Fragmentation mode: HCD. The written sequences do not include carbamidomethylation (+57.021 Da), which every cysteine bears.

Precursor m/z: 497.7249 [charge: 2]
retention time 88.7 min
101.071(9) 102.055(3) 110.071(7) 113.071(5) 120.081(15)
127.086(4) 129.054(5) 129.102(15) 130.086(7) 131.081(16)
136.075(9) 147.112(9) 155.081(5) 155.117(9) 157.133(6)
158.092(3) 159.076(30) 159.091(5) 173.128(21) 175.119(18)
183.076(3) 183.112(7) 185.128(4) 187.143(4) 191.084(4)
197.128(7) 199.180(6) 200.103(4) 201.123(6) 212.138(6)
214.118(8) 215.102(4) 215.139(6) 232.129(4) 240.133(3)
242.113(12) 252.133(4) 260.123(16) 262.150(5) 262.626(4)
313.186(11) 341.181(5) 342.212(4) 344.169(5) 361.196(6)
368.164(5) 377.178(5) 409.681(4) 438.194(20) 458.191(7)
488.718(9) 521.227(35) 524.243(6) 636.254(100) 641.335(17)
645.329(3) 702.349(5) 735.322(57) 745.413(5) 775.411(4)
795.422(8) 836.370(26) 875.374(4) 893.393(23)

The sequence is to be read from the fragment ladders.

A precursor at m/z 497.7249 with charge 2+ means a neutral mass of 993.435 Da.

Series: y; read from: C-terminus; start: water plus a proton (19.018):
y1 175.119: +156.101 = R
y2 361.196: +186.077 = W
y3 521.227: +160.031 = C(+57.02)
y4 636.254: +115.027 = D
y5 735.322: +99.068 = V
y6 836.370: +101.048 = T
y7 893.393: +57.023 = G
Last y ion to MH+: 101.05 = T

b fragments, read from the N-terminus, starting with one proton (1.007):
b2 159.076: +158.069 = a gap that fits A + S, or G + T (order open)
b3 260.123: +101.047 = T

Matched peptide: TGTVDCWR. Calculated mass: 993.434 Da.

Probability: 0.99
Marked peaks:
ion	m/z
y1	175.12
y2	361.20
y3	521.23
y4	636.25
y5	735.32
y5 2+	368.16
y6	836.37
y7	893.39
b2	159.08
b3	260.12
y1-NH3	158.09
y2-NH3	344.17
y6-H2O 2+	409.68
y7-H2O	875.37
y7-H2O 2+	438.19
b3-H2O	242.11
b4-H2O	341.18
a2	131.08
a3	232.13
parent-H2O 2+	488.72
TV-CO internal	173.13
TV-H2O internal	183.11
TV internal	201.12
VD internal	215.10
imm. W	159.09